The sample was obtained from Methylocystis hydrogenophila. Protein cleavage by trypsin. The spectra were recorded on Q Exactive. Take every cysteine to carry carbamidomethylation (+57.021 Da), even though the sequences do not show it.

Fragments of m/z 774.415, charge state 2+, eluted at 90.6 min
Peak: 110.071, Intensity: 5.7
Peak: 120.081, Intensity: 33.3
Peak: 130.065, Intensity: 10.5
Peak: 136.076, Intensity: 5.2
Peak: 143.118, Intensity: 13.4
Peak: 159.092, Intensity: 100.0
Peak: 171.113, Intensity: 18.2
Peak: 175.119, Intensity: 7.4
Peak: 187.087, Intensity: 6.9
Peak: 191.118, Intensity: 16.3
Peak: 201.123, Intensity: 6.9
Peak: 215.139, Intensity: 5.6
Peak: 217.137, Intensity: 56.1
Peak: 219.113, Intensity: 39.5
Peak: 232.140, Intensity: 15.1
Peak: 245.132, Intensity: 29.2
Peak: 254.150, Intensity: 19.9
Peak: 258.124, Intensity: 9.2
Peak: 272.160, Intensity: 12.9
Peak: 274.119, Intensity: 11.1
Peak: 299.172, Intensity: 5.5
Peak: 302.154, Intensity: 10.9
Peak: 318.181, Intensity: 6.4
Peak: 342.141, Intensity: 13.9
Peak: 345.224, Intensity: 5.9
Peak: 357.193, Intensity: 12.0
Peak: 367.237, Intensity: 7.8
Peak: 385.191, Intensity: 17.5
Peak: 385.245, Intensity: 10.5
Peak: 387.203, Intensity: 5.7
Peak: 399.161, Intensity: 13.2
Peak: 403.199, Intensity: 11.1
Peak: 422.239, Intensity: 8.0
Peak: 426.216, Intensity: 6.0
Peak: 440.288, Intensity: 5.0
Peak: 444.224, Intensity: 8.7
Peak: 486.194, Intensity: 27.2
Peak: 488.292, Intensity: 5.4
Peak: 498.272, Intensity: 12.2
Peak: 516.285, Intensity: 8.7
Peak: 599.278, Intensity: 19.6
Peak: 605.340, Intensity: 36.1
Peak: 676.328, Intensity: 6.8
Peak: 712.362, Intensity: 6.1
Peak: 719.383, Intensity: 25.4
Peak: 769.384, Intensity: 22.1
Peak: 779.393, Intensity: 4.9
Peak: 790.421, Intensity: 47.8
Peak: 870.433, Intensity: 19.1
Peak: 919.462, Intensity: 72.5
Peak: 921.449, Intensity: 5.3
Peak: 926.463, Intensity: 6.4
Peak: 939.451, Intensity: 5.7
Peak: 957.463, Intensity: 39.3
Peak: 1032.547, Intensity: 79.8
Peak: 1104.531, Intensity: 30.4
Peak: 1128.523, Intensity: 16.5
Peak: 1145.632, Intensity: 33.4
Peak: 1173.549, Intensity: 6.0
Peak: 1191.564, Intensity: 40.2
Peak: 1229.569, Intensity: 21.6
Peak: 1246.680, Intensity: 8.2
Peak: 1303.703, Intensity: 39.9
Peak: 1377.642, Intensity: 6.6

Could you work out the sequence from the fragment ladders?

The precursor at m/z 774.415 with charge 2+ has a neutral mass of 1546.815 Da.

y series, read from the C-terminus, beginning at water plus a proton (19.018):
y1 175.119: +156.101 = R
y2 232.140: +57.021 = G
y3 345.224: +113.084 = L/I
y5 605.340: +260.116 = a gap that may be L/I + M(+15.99), or P + Y (this step gives no order)
y6 719.383: +114.043 = N
y7 790.421: +71.038 = A
y8 919.462: +129.041 = E
y9 1032.547: +113.085 = L/I
y10 1145.632: +113.085 = L/I
y11 1246.680: +101.048 = T
y12 1303.703: +57.023 = G
From the last y ion up to MH+: 244.12 = a gap that may be F + P, or L/I + M (this step gives no order)

b ions in order from the N-terminus, measured from a proton (1.007):
b2 245.132: +244.125 = a gap that may be F + P, or L/I + M (this step gives no order)
b3 302.154: +57.022 = G
b4 403.199: +101.045 = T
b5 516.285: +113.086 = L/I

Putting the steps together: [244.125]GTLLEAN[260.116]LGR. This is not a full sequence. L is written for L/I.

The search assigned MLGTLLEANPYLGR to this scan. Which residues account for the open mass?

ML weighs 244.125, for the gap of 244.125.
PY weighs 260.116, for the gap of 260.116.
The peptide's calculated mass is 1546.818 Da.

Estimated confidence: 99%
Peak identities: 136.076 -> imm Y, 143.118 -> int(LG-CO), 171.113 -> int(LG), 175.119 -> y1, 215.139 -> int(TL), 217.137 -> a2, 232.140 -> y2, 245.132 -> b2, 254.150 -> int(LGT-H2O), 272.160 -> int(LGT), 302.154 -> b3, 345.224 -> y3, 385.191 -> b4-H2O, 385.245 -> int(LGTL), 387.203 -> y7-NH3^2, 403.199 -> b4, 488.292 -> a5, 498.272 -> b5-H2O, 516.285 -> b5, 605.340 -> y5, 719.383 -> y6, 790.421 -> y7, 919.462 -> y8, 926.463 -> b9-NH3, 1032.547 -> y9, 1145.632 -> y10, 1246.680 -> y11, 1303.703 -> y12